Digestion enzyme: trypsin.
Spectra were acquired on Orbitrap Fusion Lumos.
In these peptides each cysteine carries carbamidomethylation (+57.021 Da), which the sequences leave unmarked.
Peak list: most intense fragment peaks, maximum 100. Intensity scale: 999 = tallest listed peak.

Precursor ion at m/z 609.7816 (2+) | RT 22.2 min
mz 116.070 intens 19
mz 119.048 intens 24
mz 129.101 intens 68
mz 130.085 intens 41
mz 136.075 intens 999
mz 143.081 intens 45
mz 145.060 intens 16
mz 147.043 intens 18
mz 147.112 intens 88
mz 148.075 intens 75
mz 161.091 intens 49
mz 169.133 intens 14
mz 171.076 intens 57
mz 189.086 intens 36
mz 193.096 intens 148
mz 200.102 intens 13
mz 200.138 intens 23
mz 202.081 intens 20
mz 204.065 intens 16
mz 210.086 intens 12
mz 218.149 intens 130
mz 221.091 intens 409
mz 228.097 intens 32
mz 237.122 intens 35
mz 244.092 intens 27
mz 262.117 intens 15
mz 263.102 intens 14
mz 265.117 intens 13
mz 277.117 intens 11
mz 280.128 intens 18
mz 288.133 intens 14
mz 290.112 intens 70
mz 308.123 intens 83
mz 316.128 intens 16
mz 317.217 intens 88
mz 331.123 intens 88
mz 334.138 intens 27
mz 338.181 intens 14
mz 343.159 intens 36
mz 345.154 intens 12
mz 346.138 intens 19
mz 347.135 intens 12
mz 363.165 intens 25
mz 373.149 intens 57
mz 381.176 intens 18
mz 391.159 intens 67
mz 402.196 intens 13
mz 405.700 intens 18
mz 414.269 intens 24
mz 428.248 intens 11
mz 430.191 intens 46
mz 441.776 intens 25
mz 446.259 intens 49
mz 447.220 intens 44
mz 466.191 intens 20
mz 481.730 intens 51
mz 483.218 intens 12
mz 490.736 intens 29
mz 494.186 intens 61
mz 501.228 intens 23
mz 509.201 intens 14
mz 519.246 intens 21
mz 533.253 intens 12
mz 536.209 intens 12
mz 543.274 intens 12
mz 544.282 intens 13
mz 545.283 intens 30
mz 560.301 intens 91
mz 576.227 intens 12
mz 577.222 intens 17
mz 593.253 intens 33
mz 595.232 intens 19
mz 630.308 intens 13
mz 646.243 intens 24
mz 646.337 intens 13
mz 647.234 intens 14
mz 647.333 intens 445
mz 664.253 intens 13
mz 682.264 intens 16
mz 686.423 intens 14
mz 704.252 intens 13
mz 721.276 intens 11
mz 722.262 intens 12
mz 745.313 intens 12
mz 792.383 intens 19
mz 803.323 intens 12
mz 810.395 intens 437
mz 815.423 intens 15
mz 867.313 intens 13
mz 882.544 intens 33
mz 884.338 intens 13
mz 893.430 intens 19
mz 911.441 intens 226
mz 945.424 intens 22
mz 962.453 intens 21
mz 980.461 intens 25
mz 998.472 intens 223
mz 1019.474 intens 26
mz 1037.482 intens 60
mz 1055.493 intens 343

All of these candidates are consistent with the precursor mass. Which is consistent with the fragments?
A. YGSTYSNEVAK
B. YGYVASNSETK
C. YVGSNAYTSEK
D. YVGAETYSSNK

Option A, YGSTYSNEVAK.

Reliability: 0.99
Interpreted peaks: 129.10 = y1-18, 130.09 = y1-17, 136.08 = Y immonium, 145.06 = internal GS, 147.11 = y1, 161.09 = internal ST-28, 171.08 = internal ST-18, 189.09 = internal ST, 193.10 = a2, 200.14 = y2-18, 202.08 = internal SN, 218.15 = y2, 221.09 = b2, 237.12 = internal TY-28, 244.09 = internal NE, 265.12 = internal TY, 280.13 = a3, 290.11 = b3-18, 308.12 = b3, 317.22 = y3, 331.12 = internal SNE, 343.16 = internal NEV, 391.16 = b4-18, 405.70 = y7^2+, 428.25 = y4-18, 430.19 = internal SNEV, 446.26 = y4, 447.22 = y8-18^2+, 466.19 = internal TYSN, 490.74 = y9-18^2+, 494.19 = internal YSNE, 519.25 = y10-18^2+, 543.27 = y5-17, 560.30 = y5, 630.31 = y6-17, 647.33 = y6, 792.38 = y7-18, 810.40 = y7, 884.34 = b8-18, 893.43 = y8-18, 911.44 = y8, 980.46 = y9-18, 998.47 = y9, 1037.48 = y10-18, 1055.49 = y10